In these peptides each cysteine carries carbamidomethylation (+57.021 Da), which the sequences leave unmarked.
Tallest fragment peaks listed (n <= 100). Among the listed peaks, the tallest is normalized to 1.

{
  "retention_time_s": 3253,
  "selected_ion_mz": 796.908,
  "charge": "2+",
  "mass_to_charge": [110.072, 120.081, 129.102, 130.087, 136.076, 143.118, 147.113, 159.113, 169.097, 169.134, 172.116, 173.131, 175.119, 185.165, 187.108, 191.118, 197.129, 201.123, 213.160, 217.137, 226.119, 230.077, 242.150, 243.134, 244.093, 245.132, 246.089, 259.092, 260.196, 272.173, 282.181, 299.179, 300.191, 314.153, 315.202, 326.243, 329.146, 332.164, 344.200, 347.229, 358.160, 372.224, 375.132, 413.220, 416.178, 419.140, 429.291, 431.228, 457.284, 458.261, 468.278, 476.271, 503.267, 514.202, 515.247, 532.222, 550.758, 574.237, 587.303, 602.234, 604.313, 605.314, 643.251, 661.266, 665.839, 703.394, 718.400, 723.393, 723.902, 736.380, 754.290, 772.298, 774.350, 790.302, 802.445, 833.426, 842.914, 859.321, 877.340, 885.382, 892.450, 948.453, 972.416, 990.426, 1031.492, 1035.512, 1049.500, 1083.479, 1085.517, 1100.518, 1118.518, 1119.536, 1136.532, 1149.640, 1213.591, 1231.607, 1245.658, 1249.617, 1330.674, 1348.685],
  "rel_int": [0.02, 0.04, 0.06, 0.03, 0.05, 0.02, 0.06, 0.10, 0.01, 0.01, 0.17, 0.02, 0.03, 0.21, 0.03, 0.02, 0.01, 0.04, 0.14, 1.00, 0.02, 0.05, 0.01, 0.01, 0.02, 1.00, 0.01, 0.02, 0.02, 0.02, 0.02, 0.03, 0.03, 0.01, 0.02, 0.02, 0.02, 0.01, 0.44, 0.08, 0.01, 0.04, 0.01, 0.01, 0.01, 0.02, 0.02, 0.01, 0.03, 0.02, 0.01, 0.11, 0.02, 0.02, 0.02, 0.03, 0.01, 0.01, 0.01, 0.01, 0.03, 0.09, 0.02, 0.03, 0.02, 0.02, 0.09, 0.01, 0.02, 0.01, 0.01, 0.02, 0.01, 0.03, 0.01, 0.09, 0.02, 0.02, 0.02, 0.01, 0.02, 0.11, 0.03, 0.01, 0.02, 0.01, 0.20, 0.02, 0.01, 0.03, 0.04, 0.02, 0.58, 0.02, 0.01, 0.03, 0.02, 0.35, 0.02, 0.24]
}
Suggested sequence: MIVLSTDDLEESIK
Probability: 99%
Mods: none; Intensity explained: 78%; Protein match: VOC domain-containing protein (FRAAL4180, Q0RI50); Residues: 21-34; Species: Frankia alni
Assigned peaks:
  245.132 b2
  217.137 a2
  1136.532 y10
  344.200 b3
  1249.617 y11
  1348.685 y12
  185.165 internal-IV-CO
  1049.500 y9
  213.160 internal-IV
  948.453 y8
  476.271 y4
  718.400 y6
  605.314 y5
  833.426 y7
  347.229 y3
  147.113 y1
  129.102 y1-H2O
  201.123 internal-LS
  1118.518 y10-H2O
  457.284 b4
  1231.607 y11-H2O
  300.191 internal-VLS
  130.087 y1-NH3
  458.261 y4-H2O
  429.291 a4
  326.243 internal-IVL
  1330.674 y12-H2O
  259.092 internal-EE
  665.839 y12-H2O++
  282.181 internal-VLS-H2O
  419.140 internal-STDD
  260.196 y2
  1031.492 y9-H2O
  587.303 y5-H2O
  358.160 internal-DLE
  243.134 internal-LE

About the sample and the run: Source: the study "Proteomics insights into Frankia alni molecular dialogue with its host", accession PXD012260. The material is from Frankia alni ACN14a. Recorded for this sample: strain: ACN14a. Protein digestion was performed with trypsin. MS/MS acquired on Q Exactive.